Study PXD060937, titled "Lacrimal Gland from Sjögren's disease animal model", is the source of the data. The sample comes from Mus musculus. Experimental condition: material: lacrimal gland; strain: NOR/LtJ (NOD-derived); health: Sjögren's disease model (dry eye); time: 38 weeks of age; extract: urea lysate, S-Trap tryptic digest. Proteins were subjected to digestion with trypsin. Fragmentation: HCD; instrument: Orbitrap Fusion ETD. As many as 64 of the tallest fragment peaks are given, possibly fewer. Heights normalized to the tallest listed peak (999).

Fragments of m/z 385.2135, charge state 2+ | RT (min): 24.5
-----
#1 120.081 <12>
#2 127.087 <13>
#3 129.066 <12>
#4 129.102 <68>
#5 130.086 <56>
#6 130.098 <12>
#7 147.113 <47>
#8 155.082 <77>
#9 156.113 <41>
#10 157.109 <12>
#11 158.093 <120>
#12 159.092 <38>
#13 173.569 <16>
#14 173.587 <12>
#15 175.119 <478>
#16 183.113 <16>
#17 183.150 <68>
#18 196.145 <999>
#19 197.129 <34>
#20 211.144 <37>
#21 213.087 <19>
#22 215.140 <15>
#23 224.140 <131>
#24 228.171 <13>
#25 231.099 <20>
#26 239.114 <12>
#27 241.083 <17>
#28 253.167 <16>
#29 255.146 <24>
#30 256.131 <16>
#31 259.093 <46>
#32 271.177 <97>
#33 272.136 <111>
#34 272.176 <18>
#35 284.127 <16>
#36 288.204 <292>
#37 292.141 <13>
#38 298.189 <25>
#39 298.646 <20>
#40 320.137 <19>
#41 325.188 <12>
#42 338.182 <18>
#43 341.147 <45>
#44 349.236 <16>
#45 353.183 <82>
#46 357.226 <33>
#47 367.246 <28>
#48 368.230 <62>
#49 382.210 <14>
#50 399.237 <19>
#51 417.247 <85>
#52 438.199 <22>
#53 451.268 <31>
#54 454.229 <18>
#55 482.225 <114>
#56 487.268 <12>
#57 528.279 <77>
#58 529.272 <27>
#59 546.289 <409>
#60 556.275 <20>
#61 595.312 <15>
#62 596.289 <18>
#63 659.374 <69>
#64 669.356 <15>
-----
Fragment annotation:
175.119 y1 +R
288.204 y2 +L
417.247 y3 +E
256.131 b3 +SPA
353.183 b4 +P
482.225 b5 +E
595.312 b6 +L
157.109 y1-H2O
158.093 y1-NH3
271.177 y2-NH3
399.237 y3-H2O
325.188 a4
454.229 a5
Putative peptide: SPAPELR
How sure: 80%
Next best: none close